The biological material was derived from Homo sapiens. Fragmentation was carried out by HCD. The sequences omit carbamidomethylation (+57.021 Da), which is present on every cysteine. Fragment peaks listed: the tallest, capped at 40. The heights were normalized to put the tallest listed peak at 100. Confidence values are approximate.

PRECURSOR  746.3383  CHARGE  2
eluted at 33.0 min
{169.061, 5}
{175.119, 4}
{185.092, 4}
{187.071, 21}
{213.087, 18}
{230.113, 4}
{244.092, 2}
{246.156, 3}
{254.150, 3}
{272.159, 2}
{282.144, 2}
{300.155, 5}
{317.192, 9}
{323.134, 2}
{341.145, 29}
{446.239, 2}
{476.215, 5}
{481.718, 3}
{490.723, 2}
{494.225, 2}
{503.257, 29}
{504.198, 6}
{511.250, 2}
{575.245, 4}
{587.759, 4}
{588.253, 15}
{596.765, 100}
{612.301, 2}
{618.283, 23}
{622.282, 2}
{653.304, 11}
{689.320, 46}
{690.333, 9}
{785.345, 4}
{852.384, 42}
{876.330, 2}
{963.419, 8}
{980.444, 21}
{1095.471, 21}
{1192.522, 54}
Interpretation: EGLPDQYADGEAAR - 0.99
Mods: none
Taxon: Homo sapiens
Fragment assignments: 169.061 b2-H2O | 175.119 y1 | 185.092 int(PD-CO) | 187.071 b2 | 213.087 int(PD) | 244.092 int(DQ) | 246.156 y2 | 272.159 a3 | 282.144 b3-H2O | 300.155 b3 | 317.192 y3 | 341.145 int(PDQ) | 446.239 y4 | 481.718 y9-H2O 2+ | 490.723 y9 2+ | 494.225 b5-H2O | 503.257 y5 | 575.245 int(PDQYA) | 587.759 y11-H2O 2+ | 588.253 y11-NH3 2+ | 596.765 y11 2+ | 618.283 y6 | 622.282 b6-H2O | 653.304 y12 2+ | 689.320 y7 | 785.345 b7-H2O | 852.384 y8 | 963.419 y9-NH3 | 980.444 y9 | 1095.471 y10 | 1192.522 y11